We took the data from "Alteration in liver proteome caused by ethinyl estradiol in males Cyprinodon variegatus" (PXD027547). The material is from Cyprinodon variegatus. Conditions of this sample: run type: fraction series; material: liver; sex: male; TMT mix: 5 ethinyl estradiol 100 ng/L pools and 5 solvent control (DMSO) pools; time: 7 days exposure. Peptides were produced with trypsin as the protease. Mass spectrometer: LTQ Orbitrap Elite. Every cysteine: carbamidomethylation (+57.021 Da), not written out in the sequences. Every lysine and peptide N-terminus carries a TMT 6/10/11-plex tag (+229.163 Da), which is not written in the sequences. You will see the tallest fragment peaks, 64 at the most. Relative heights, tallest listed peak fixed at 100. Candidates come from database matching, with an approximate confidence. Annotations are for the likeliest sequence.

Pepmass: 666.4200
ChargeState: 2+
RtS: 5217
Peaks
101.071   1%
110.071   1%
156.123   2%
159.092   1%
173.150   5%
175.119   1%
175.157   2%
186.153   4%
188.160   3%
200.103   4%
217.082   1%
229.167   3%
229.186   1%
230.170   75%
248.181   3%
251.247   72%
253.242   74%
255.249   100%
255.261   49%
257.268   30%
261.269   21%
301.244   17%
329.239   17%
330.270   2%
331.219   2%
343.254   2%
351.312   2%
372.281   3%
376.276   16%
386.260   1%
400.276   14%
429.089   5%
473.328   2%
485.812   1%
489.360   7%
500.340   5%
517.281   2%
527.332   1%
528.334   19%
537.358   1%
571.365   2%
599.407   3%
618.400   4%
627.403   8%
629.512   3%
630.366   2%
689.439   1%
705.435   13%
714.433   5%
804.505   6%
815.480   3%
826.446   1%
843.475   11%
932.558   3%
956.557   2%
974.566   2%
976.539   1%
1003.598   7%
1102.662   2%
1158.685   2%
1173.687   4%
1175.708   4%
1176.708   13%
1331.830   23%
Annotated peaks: 376.276 -> y1, 489.360 -> y2, 618.400 -> y3, 705.435 -> y4, 804.505 -> y5, 932.558 -> y6, 1003.598 -> y7, 329.239 -> b1, 400.276 -> b2, 528.334 -> b3, 627.403 -> b4, 714.433 -> b5, 843.475 -> b6, 956.557 -> b7, 826.446 -> b6-NH3, 301.244 -> a1, 372.281 -> a2, 500.340 -> a3, 599.407 -> a4, 815.480 -> a6, 1331.830 -> precursor, 101.071 -> imm. Q, 230.170 -> intact tag
Candidate: VAQVSEIK (prob. 99%)
Mods: only the fixed ones
Elemental formula: C54[13C]8H108N12[15N]2O17
Error: +2.1 ppm
Matched intensity: 38%
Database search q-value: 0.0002
Taxon: Cyprinodon variegatus
Residues whose order the peaks leave open: none